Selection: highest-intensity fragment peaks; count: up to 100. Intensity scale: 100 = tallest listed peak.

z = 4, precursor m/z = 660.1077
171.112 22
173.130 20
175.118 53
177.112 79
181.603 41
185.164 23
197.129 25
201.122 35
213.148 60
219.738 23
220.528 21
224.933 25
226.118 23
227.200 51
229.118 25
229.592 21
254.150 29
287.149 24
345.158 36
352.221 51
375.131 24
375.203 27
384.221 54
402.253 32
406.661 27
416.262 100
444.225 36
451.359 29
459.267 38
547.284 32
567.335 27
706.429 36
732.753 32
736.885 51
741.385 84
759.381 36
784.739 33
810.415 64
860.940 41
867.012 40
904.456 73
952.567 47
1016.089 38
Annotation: 175.118 (y1) | 416.262 (y3) | 375.203 (y6++) | 736.885 (y12++) | 810.415 (y13++) | 860.940 (y14++) | 904.456 (y15++) | 459.267 (b8++) | 741.385 (b19+++) | 567.335 (b5-NH3)
Top candidate: RRTVAFVSTFATFFTRAFDQIR
Confidence in the match: 90%
Alternative assignments: none found
PTMs: none
Formula: C122H185N35O31
Calculated mass: 2636.3976 Da
Matched intensity: 33%
Backbone bonds with an ion: 7 of 21
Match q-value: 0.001
Measured neutral mass: 2636.402 Da

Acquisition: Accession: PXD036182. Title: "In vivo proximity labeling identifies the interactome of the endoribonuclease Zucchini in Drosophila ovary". Sample species: Drosophila melanogaster. Experimental condition: material: ovary; extract: streptavidin-enriched biotinylated peptides. The digestion used trypsin. Acquisition: HCD on Orbitrap Eclipse.